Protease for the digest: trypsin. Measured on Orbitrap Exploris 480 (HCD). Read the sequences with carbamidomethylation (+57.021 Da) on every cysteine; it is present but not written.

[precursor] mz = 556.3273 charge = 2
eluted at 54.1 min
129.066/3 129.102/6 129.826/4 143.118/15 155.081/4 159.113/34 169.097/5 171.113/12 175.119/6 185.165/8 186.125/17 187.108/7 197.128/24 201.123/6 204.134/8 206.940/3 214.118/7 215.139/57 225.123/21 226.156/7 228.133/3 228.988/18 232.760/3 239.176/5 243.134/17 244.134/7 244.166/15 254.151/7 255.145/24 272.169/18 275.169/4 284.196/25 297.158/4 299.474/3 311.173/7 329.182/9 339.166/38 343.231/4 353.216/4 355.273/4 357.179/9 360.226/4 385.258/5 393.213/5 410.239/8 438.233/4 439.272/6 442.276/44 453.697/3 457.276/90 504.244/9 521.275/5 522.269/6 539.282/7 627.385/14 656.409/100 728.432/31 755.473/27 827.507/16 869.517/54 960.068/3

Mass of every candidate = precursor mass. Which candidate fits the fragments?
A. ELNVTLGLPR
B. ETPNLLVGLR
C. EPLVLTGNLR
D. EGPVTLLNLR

Answer: A

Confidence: confident
Assignments: 143.118 (internal LG-CO); 171.113 (internal LG); 175.119 (y1); 186.125 (internal NV-CO); 201.123 (internal VT); 214.118 (internal NV); 215.139 (a2); 225.123 (b2-H2O); 228.133 (internal LN); 243.134 (b2); 255.145 (y2-NH3); 272.169 (y2); 284.196 (internal LGL); 329.182 (a3); 339.166 (b3-H2O); 357.179 (b3); 385.258 (y3); 438.233 (b4-H2O); 442.276 (y4); 539.282 (b5-H2O); 656.409 (y6); 755.473 (y7); 869.517 (y8)